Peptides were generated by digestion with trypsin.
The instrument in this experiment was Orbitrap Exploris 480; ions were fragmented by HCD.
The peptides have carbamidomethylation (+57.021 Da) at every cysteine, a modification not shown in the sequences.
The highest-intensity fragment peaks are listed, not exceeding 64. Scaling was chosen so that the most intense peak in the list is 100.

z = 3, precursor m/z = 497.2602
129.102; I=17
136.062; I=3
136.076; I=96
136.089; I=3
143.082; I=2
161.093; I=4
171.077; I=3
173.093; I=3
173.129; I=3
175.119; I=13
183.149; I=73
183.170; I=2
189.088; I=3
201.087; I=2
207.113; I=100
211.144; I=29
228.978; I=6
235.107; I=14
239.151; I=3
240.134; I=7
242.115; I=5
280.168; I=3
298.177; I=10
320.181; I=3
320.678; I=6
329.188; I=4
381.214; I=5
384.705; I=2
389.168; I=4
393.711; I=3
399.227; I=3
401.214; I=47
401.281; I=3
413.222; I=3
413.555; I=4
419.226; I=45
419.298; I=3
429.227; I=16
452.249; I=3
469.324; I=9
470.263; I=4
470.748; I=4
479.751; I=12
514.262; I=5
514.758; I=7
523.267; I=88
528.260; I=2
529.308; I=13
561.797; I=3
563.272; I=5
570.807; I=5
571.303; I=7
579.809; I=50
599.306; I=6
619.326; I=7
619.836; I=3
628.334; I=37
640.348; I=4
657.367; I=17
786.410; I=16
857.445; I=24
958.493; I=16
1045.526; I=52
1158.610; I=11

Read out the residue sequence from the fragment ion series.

The precursor has m/z 497.2602 and charge 3+, which gives a neutral mass of 1488.759 Da.

y series from the C-terminal end, starting value H2O + H+ (19.018):
y1 175.119: +156.101 = R
y3 401.214: +226.095 = maybe E + P; order not shown
y4 529.308: +128.094 = K
y5 657.367: +128.059 = Q
y6 786.410: +129.043 = E
y7 857.445: +71.035 = A
y8 958.493: +101.048 = T
y9 1045.526: +87.033 = S
y10 1158.610: +113.084 = L/I
Subtract the last y ion from the whole peptide (MH+): 331.16 = a gap of unknown composition

Together the steps give <gap 331.16>LSTAEQK<gap 226.095>R, with each open stretch written as its mass. Each L may be isoleucine.

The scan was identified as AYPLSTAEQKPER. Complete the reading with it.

331.16: AYP, 331.153 by calculation
226.095: PE, 226.095 by calculation
Whole peptide: calculated 1488.757 Da, measured 1488.759.

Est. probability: 99%
Ions assigned: imm Y at 136.076, int. ST-CO at 161.093, int. ST-H2O at 171.077, int. TA at 173.093, y1 at 175.119, int. PL-CO at 183.149, int. ST at 189.088, int. AE at 201.087, a2 at 207.113, int. PL at 211.144, b2 at 235.107, int. PLS-H2O at 280.168, int. PLS at 298.177, y5-H2O^2+ at 320.181, y5-NH3^2+ at 320.678, y5^2+ at 329.188, y6-H2O^2+ at 384.705, int. STAE at 389.168, y6^2+ at 393.711, y3 at 401.214, y11^3+ at 419.226, y7^2+ at 429.227, int. PLSTA at 470.263, y8-H2O^2+ at 470.748, y8^2+ at 479.751, b5-H2O at 514.262, y9-NH3^2+ at 514.758, y9^2+ at 523.267, y4 at 529.308, y10-H2O^2+ at 570.807, y10^2+ at 579.809, int. PLSTAE at 599.306, y11-H2O^2+ at 619.326, y11^2+ at 628.334, y5 at 657.367, y6 at 786.410, y7 at 857.445, y8 at 958.493, y9 at 1045.526, y10 at 1158.610